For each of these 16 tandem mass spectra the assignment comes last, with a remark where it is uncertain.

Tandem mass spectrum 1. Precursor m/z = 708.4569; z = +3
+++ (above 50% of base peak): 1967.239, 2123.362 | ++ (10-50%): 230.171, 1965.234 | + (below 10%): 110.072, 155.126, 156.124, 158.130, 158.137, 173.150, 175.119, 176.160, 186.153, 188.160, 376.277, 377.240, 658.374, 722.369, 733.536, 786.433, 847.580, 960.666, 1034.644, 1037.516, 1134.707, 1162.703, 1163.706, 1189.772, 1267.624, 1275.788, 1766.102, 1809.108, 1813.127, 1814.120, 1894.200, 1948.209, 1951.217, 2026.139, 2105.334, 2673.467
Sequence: [TMT6plex]-FK[TMT6plex]AQTQLNK[TMT6plex]K[TMT6plex] via the M+1 peak
Probability correct: 0.90
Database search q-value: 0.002
Residues the ladder does not order: K2-Q4
Peaks accounted for:
376.277	y1
733.536	y2
847.580	y3
960.666	y4
1189.772	y6
377.240	b1
1034.644	b5
1162.703	b6
1275.788	b7
1134.707	a6
230.171	cleaved tag
1163.706	b6+i

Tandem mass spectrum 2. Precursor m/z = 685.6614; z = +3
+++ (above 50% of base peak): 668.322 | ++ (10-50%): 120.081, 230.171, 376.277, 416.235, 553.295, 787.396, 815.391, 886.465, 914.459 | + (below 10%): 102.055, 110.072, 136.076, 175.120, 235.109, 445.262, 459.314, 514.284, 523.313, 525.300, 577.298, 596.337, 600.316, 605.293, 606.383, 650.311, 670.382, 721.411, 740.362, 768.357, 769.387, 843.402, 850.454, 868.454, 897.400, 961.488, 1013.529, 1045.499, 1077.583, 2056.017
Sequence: [TMT6plex]-SQC[Carbamidomethyl]YELTTNEYVYR
Probability correct: 0.90
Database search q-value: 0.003
Residues the ladder does not order: S1-Q2, N9-E10, Y11-Y13
Peaks accounted for:
175.120	y1
600.316	y4
843.402	y6
1045.499	y8
445.262	b2
605.293	b3
768.357	b4
897.400	b5
577.298	a3
740.362	a4
102.055	E immonium
136.076	Y immonium
230.171	cleaved tag

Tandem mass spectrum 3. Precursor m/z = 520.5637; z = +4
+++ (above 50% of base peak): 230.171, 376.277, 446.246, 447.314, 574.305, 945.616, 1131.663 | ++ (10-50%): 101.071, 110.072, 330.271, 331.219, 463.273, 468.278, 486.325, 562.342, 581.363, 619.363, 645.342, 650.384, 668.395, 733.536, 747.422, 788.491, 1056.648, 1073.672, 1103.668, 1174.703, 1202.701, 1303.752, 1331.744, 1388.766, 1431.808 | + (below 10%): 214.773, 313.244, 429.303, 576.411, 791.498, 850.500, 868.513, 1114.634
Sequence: [TMT6plex]-THLSLSHQPDK[TMT6plex]K[TMT6plex] via the M+1 peak
Probability correct: 0.99
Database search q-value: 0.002
Residues the ladder does not order: L5-S6, P9-D10
Peaks accounted for:
376.277	y1
733.536	y2
945.616	y4
1073.672	y5
331.219	b1
468.278	b2
581.363	b3
668.395	b4
868.513	b6
1056.648	y5-NH3
650.384	b4-H2O
850.500	b6-H2O
101.071	Q immonium
110.072	H immonium
230.171	cleaved tag

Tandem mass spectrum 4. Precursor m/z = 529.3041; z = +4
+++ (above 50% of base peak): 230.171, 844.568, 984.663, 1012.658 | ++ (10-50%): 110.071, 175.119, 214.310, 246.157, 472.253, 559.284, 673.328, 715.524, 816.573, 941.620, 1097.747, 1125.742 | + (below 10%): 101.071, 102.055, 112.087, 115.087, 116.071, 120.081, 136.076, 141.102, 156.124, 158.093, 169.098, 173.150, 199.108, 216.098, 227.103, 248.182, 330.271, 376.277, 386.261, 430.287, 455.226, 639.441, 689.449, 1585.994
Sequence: K[TMT6plex]K[TMT6plex]EPAITSQNSPEAR
Probability correct: 0.98
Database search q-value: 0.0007
Residues the ladder does not order: T7-Q9, P12-E13
Peaks accounted for:
175.119	y1
246.157	y2
472.253	y4
559.284	y5
673.328	y6
715.524	b2
844.568	b3
941.620	b4
1012.658	b5
1125.742	b6
158.093	y1-NH3
455.226	y4-NH3
330.271	a1
816.573	a3
984.663	a5
1097.747	a6
141.102	int PA-CO
169.098	int PA
199.108	int EP-CO
216.098	int SQ
227.103	int EP
101.071	Q immonium
102.055	E immonium
112.087	R-NH3 immonium
230.171	cleaved tag

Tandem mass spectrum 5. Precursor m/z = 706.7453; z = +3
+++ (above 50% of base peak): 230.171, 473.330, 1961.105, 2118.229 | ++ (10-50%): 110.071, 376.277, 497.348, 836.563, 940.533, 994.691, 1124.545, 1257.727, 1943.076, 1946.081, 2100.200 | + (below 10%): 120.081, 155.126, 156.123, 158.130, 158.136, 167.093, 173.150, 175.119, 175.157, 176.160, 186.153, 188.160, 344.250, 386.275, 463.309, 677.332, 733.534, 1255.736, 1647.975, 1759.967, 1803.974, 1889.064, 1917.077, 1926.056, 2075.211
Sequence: [TMT6plex]-RETYTEDFIK[TMT6plex]K[TMT6plex] via the M+1 peak
Probability correct: 0.70
Runners-up: anything else (prob. 0.30)
Peaks accounted for:
376.277	y1
733.534	y2
497.348	y4²⁺
386.275	b1
1124.545	b7
120.081	F immonium
230.171	cleaved tag

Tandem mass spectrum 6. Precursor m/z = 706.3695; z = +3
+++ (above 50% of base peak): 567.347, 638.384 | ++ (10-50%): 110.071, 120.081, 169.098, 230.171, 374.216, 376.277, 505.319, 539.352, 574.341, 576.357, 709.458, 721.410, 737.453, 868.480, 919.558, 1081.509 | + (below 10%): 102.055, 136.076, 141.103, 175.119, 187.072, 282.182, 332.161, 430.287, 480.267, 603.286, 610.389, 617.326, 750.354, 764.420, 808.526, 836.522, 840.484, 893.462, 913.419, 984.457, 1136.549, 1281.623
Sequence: K[TMT6plex]TDFFIGGEEGMAEK[TMT6plex]
Probability correct: 0.90
Runners-up: [TMT6plex]-KTDFFIGGEEGMAEK[TMT6plex] (prob. 0.10)
Localization is not certain.
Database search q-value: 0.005
Residues the ladder does not order: K1-D3, G7-E9, G11-M12
Peaks accounted for for the first candidate:
376.277	y1
505.319	y2
576.357	y3
764.420	y5
893.462	y6
1136.549	y9
574.341	b3
721.410	b4
868.480	b5
840.484	a5
102.055	E immonium
120.081	F immonium
230.171	cleaved tag

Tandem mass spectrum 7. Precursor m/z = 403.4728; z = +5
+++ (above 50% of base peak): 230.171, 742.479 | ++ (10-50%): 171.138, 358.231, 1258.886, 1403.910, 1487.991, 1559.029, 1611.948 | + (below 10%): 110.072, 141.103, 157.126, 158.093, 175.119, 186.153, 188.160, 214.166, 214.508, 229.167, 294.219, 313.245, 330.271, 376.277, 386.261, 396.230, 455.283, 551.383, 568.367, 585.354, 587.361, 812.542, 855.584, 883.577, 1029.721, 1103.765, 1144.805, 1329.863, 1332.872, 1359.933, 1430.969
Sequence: [TMT6plex]-KPAGATPK[TMT6plex]K[TMT6plex]AK[TMT6plex]
Probability correct: 0.60
Runners-up: K[TMT6plex]PAGATPK[TMT6plex]K[TMT6plex]AK[TMT6plex] (prob. 0.15); anything else (prob. 0.25)
Localization is not certain.
Peaks accounted for for the first candidate:
376.277	y1
1258.886	y5
1359.933	y6
1430.969	y7
1487.991	y8
1559.029	y9
1144.805	y4-NH3
330.271	a1
230.171	cleaved tag

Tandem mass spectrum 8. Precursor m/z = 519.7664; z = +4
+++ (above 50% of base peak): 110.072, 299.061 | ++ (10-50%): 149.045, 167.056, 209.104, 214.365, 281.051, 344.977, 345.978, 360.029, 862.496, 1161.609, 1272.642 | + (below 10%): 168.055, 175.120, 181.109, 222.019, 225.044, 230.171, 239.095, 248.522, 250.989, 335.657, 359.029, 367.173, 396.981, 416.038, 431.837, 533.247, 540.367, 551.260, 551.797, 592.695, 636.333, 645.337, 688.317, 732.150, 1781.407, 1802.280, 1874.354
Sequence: HASAPSHVQPSDSEK[TMT6plex]NR
Probability correct: 0.99
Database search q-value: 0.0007
Residues the ladder does not order: H1-A2, S3-A4, P5-S6, P10-D12, S13-N16
Peaks accounted for:
175.120	y1
862.496	y5
1161.609	y8
645.337	y9²⁺
209.104	b2
367.173	b4
551.260	b6
688.317	b7
1272.642	y9-NH3
636.333	y9-H2O²⁺
533.247	b6-H2O
335.657	b7-H2O²⁺
181.109	a2
110.072	H immonium
230.171	cleaved tag

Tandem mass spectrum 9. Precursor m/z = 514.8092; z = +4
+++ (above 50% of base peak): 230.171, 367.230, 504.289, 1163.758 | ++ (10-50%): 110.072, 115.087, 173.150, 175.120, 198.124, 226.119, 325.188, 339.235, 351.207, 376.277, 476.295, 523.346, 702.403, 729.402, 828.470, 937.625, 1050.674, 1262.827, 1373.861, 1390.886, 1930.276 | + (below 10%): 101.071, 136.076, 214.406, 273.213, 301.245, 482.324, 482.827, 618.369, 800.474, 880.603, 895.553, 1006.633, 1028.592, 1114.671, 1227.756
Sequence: [TMT6plex]-HHPQVLSM[Oxidation]K[TMT6plex]FK[TMT6plex] via the M+1 peak
Probability correct: 0.99
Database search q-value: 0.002
Residues the ladder does not order: P3-Q4
Peaks accounted for:
376.277	y1
523.346	y2
880.603	y3
1114.671	y5
1227.756	y6
367.230	b1
504.289	b2
729.402	b4
828.470	b5
1028.592	b7
1050.674	y5-CH4SO
1163.758	y6-CH4SO
1262.827	y7-CH4SO
1390.886	y8-CH4SO
339.235	a1
476.295	a2
800.474	a5
325.188	int PQV
101.071	Q immonium
110.072	H immonium
230.171	cleaved tag

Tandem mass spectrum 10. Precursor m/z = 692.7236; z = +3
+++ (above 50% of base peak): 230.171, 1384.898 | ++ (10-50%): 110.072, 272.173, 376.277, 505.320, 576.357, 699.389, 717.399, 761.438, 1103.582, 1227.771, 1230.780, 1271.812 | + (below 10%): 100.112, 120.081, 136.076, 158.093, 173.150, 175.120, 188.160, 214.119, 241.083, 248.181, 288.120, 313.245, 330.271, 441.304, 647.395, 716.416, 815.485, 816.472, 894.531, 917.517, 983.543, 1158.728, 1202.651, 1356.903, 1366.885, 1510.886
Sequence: [TMT6plex]-SATK[Succinyl]VTADVINAAEK[TMT6plex]
Probability correct: 0.90
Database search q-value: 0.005
Residues the ladder does not order: S1-K4, A7-D8
Peaks accounted for:
376.277	y1
505.320	y2
576.357	y3
647.395	y4
761.438	y5
717.399	b4
816.472	b5
917.517	b6
1103.582	b8
1202.651	b9
699.389	b4-H2O
288.120	int TAD
230.171	cleaved tag

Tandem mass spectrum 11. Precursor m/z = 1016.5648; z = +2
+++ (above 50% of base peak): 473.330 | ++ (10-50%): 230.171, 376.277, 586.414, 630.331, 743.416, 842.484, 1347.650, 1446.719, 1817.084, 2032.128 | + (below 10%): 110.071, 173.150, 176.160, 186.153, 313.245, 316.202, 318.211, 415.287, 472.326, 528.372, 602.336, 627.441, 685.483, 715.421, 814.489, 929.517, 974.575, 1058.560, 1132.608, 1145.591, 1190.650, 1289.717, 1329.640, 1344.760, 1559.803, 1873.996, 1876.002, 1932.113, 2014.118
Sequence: [TMT6plex]-DGK[Succinyl]LVSESSDVLPK[TMT6plex]
Probability correct: 0.90
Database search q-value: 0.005
Residues the ladder does not order: D1-K3, S9-D10
Peaks accounted for:
376.277	y1
473.330	y2
586.414	y3
685.483	y4
974.575	y7
1190.650	y9
1289.717	y10
630.331	b3
743.416	b4
842.484	b5
929.517	b6
1058.560	b7
1145.591	b8
1347.650	b10
1446.719	b11
1559.803	b12
1329.640	b10-H2O
602.336	a3
715.421	a4
814.489	a5
2032.128	p
230.171	cleaved tag

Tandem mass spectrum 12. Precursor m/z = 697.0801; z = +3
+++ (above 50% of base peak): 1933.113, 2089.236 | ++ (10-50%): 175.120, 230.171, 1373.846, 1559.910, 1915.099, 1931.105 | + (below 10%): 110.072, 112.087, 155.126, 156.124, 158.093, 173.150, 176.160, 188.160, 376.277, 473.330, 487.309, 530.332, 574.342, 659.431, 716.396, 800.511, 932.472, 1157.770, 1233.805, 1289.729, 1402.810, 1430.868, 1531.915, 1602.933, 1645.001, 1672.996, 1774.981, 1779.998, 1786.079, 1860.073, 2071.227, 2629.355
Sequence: K[TMT6plex]ESIIK[TMT6plex]SEGELLER
Probability correct: 0.60
Runners-up: [TMT6plex]-KESIIK[TMT6plex]SEGELLER (prob. 0.35)
Localization is not certain.
Peaks accounted for for the first candidate:
175.120	y1
530.332	y4
716.396	y6
932.472	y8
1289.729	y9
1402.810	y10
1602.933	y12
487.309	b2
574.342	b3
800.511	b5
1157.770	b6
1373.846	b8
1430.868	b9
1559.910	b10
1672.996	b11
1786.079	b12
158.093	y1-NH3
1531.915	a10
1645.001	a11
2089.236	p
112.087	R-NH3 immonium
230.171	cleaved tag

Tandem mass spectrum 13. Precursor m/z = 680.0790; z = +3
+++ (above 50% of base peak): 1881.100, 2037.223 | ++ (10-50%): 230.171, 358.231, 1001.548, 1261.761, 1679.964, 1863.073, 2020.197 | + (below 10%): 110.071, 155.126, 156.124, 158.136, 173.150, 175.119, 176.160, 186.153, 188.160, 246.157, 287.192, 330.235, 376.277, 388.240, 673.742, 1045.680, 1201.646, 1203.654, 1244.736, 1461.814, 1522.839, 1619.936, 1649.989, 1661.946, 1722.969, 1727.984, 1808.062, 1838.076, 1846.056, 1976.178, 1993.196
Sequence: [TMT6plex]-GTGANGSFK[TMT6plex]LNRK[TMT6plex] via the M+1 peak
Probability correct: 0.40
Runners-up: anything else (prob. 0.60)
Peaks accounted for:
376.277	y1
1649.989	y11
287.192	b1
388.240	b2
1661.946	b12
673.742	p-H2O³⁺
2037.223	p
230.171	cleaved tag

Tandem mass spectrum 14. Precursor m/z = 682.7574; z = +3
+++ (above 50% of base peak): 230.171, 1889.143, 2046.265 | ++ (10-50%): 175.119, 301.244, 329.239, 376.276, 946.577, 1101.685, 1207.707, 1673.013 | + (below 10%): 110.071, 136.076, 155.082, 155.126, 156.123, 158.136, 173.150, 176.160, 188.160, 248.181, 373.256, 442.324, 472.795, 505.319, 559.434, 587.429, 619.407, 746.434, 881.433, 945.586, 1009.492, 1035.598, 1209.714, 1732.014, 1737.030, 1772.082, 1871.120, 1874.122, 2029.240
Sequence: [TMT6plex]-K[TMT6plex]IEDLEK[TMT6plex]EVVR via the M+1 peak
Probability correct: 0.98
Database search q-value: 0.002
Residues the ladder does not order: I2-D4, L5-E8
Peaks accounted for:
175.119	y1
373.256	y3
1101.685	y7
587.429	b1
472.795	b4²⁺
1673.013	b8
1772.082	b9
559.434	a1
230.171	cleaved tag

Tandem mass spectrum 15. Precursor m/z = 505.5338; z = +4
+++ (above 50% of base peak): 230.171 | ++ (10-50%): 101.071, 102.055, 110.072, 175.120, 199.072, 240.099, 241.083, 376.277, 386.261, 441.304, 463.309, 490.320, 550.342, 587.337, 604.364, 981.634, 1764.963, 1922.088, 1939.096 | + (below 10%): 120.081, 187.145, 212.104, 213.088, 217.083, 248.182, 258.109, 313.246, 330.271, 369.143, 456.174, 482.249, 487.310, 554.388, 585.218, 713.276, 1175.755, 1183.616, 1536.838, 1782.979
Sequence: QEESEQIK[TMT6plex]TLNNK[TMT6plex]
Probability correct: 0.90
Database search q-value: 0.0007
Residues the ladder does not order: Q1-E2, E3-I7, K8-L10
Peaks accounted for:
376.277	y1
490.320	y2
604.364	y3
1175.755	y6
258.109	b2
587.337	y3-NH3
240.099	b2-H2O
241.083	b2-NH3
369.143	b3-H2O
456.174	b4-H2O
585.218	b5-H2O
713.276	b6-H2O
1183.616	b8-H2O
101.071	a1
102.055	E immonium
230.171	cleaved tag

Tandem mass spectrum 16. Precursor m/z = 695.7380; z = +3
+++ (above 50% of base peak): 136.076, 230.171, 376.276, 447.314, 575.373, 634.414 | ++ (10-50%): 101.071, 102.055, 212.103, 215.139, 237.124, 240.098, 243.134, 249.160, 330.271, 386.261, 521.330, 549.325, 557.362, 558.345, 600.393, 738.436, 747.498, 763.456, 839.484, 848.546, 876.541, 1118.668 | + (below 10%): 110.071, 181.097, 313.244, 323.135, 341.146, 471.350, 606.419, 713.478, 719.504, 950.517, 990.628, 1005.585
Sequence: LYK[TMT6plex]LELEQTYQAK[TMT6plex]
Probability correct: 0.98
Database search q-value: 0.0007
Residues the ladder does not order: L1-K3, L6-E7
Peaks accounted for:
376.276	y1
447.314	y2
575.373	y3
738.436	y4
839.484	y5
634.414	b3
747.498	b4
876.541	b5
1118.668	b7
557.362	y3-H2O
558.345	y3-NH3
950.517	y6-NH3
249.160	a2
606.419	a3
719.504	a4
848.546	a5
215.139	int LE-CO
243.134	int LE
471.350	int K[TMT6plex]L
521.330	int YK[TMT6plex]
600.393	int K[TMT6plex]LE
713.478	int K[TMT6plex]LEL
763.456	int YK[TMT6plex]LE
101.071	Q immonium
102.055	E immonium
136.076	Y immonium
230.171	cleaved tag

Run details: The sample analysed here came from Homo sapiens. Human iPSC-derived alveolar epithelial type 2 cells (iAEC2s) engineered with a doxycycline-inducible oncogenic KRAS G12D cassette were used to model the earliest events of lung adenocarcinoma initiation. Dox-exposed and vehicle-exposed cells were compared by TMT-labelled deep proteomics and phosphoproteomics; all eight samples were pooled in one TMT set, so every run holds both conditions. Peptides were generated by digestion with trypsin. Run on Q Exactive HF-X. Charge deconvolution was applied to those fragments whose charge was readable.